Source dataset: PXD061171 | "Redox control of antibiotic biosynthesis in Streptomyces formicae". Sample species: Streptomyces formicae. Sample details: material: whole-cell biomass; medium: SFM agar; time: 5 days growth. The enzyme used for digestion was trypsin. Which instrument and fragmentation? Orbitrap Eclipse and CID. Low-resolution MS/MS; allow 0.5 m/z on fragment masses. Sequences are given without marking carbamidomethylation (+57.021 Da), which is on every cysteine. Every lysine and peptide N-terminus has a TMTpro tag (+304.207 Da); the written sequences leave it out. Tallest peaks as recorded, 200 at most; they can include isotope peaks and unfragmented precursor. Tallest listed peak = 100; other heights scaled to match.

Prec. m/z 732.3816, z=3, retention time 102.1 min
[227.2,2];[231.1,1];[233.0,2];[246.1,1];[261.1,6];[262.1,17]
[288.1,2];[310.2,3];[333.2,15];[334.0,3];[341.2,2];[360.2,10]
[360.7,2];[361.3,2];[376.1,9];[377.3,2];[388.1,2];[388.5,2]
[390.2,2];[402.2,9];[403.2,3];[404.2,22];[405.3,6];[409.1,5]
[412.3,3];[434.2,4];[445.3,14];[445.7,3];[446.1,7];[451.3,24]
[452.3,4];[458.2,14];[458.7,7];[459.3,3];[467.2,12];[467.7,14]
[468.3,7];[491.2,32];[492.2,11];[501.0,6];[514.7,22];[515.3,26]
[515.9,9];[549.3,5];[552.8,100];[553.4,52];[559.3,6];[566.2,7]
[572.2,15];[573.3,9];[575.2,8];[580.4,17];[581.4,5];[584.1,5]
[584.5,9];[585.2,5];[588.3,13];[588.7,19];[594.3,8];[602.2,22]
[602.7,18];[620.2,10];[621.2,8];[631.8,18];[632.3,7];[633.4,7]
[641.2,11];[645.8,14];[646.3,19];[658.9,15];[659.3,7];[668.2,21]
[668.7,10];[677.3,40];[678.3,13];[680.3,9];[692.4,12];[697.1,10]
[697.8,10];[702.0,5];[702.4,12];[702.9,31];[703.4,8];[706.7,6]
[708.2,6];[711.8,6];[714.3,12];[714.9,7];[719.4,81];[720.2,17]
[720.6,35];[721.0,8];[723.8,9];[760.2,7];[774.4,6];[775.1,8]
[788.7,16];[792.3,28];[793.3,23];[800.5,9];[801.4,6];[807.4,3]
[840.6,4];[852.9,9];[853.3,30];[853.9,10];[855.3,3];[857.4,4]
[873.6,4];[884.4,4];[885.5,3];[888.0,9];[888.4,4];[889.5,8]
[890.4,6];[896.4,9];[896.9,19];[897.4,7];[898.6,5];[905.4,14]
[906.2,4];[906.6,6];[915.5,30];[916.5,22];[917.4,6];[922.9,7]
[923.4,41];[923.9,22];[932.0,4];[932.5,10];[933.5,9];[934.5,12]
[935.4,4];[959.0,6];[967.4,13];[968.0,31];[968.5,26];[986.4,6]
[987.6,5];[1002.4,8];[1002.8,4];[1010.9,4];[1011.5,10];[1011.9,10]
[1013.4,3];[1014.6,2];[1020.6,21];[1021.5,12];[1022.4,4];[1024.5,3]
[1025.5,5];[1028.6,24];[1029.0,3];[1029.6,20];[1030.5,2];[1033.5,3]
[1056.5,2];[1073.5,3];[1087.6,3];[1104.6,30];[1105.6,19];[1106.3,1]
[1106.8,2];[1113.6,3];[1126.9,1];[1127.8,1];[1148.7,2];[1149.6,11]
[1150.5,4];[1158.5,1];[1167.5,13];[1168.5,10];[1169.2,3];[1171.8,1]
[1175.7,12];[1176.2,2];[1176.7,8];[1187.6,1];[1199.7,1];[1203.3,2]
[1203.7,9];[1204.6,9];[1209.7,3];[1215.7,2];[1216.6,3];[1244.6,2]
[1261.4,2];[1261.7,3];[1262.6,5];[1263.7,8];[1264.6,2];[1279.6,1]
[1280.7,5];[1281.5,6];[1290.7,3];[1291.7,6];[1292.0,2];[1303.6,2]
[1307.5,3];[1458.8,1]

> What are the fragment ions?
m/z 262.1: y2
m/z 333.2: y3
m/z 404.2: y4
m/z 405.3: y4 isotope
m/z 434.2: b1
m/z 491.2: y5
m/z 492.2: y5 isotope
m/z 584.5: y11(2+)
m/z 602.2: y6-H2O or b2-H2O
m/z 620.2: y6
m/z 646.3: b8(2+)
m/z 659.3: y7-H2O
m/z 677.3: y7
m/z 678.3: y7 isotope
m/z 702.9: b9(2+)
m/z 719.4: b3
m/z 720.2: b3 isotope
m/z 788.7: b11(2+) or y15(2+)
m/z 792.3: y8
m/z 853.3: b12(2+)
m/z 896.4: b13(2+)
m/z 905.4: y9
m/z 906.2: y9 isotope
m/z 915.5: b5
m/z 916.5: b5 isotope
m/z 923.4: b14-H2O(2+) or b14-NH3(2+)
m/z 968.0: b15(2+)
m/z 1020.6: y10
m/z 1021.5: y10 isotope
m/z 1028.6: b6
m/z 1167.5: y11
m/z 1168.5: y11 isotope
m/z 1175.7: b7
m/z 1280.7: y12
m/z 1290.7: b8

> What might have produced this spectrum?
1. EWVPVLFDLDGESAASR (confidence 0.99)

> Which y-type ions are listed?
y2, y3, y4, y5, y6, y7, y8, y9, y10, y11 and y12.

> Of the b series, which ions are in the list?
b1, b3, b5, b6, b7, b8, b9, b12, b13 and b15.

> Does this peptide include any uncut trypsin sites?
The peptide contains none.

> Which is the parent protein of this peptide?
Putative cytochrome P450 hydroxylase (KY5_3452c, A0A291Q9J3), residues 128 to 144.